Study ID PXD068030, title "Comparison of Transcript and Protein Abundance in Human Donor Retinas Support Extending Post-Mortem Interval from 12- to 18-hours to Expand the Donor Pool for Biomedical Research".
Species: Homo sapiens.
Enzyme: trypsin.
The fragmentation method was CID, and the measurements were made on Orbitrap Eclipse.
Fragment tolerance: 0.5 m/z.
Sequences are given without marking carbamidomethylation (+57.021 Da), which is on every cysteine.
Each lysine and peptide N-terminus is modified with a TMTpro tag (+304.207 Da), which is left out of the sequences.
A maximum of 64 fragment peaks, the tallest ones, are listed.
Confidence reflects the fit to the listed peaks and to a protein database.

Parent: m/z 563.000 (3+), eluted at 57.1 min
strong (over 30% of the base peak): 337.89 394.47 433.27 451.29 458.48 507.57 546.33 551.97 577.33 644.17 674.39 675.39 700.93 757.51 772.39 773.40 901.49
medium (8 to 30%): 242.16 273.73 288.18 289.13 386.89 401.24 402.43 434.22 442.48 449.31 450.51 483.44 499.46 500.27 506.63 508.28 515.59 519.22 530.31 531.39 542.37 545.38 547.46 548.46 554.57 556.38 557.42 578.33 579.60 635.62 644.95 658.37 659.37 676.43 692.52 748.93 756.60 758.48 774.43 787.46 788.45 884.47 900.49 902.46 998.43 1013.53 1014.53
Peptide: QLQLQNQELLR [0.99]
Molecular formula: C67[13C]7H128N20[15N]2O22 | Calculated monoisotopic mass: 1685.9749 Da | Explained intensity: 32% | Backbone bonds with an ion: 9 of 10 | Stretches of unproven order: L10-R11
Peak assignments:
288.18 → y2
386.89 → y6++
401.24 → y3
433.27 → b1
434.22 → b1 isotope
449.31 → b5-H2O++
458.48 → b5++
507.57 → y8++
530.31 → y4
546.33 → b2
579.60 → b7++
644.17 → b8++
658.37 → y5
674.39 → b3
772.39 → y6
787.46 → b4
900.49 → y7
1013.53 → y8